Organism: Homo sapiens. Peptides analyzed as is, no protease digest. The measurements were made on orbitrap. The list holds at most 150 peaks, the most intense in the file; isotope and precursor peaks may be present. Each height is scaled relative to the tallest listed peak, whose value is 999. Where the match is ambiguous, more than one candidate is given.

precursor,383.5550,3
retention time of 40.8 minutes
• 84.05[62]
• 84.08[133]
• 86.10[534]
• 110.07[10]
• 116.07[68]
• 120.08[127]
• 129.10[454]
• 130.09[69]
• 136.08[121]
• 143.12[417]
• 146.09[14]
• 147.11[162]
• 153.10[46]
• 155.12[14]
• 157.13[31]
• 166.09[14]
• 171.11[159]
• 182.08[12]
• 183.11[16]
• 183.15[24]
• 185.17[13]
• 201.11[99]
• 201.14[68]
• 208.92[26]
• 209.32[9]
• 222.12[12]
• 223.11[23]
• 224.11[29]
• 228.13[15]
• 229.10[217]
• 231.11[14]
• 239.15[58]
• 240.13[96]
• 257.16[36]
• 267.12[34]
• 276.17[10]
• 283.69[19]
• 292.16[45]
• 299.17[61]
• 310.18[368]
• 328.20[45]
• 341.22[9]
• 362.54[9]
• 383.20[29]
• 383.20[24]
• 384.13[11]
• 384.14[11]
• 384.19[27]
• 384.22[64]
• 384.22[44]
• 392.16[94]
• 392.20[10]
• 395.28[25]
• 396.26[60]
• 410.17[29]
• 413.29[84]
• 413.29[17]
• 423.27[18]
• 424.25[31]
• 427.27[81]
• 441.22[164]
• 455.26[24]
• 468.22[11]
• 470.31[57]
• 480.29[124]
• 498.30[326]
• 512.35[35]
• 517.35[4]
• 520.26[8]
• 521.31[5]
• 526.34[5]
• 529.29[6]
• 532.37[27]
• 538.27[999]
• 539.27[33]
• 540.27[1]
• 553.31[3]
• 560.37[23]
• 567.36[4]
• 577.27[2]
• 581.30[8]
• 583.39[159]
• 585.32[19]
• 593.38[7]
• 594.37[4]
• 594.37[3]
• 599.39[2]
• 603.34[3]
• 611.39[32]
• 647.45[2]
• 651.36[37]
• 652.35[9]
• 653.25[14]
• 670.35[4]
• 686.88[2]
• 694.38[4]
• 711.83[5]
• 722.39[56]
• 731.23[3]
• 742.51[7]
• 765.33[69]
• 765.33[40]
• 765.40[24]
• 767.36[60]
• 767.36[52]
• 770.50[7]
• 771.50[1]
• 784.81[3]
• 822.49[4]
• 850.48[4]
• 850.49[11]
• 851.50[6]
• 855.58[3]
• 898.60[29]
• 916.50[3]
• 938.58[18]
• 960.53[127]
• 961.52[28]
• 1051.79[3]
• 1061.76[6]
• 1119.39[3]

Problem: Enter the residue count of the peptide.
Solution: Number of residues: 10.

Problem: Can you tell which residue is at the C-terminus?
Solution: K (lysine).

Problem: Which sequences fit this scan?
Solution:
  AVQKAIPMYK - very strong, 99%

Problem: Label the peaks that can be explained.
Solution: y1 at 147.11, y2 at 310.18, y3 at 441.22, y4 at 538.27, y5 at 651.36, y6 at 722.39, y7 at 850.49, b2 at 171.11, b3 at 299.17, b4 at 427.27, b5 at 498.30, b6 at 611.39, y1-H2O at 129.10, y1-NH3 at 130.09, y2-H2O at 292.16, y4-H2O at 520.26, y8-NH3 at 961.52, b2-H2O at 153.10, b5-H2O at 480.29, b6-H2O at 593.38, a2 at 143.12, a5 at 470.31, a6 at 583.39, int(PM-CO) at 201.11, int(VQ) at 228.13, int(PM) at 229.10, int(QK) at 257.16, int(QKA) at 328.20, int(PMY) at 392.16, immonium Q-NH3 at 84.05, immonium K-NH3 at 84.08, immonium L/I at 86.10, immonium Y at 136.08, y4 13C at 539.27, y4 13C2 at 540.27, y5 13C at 652.35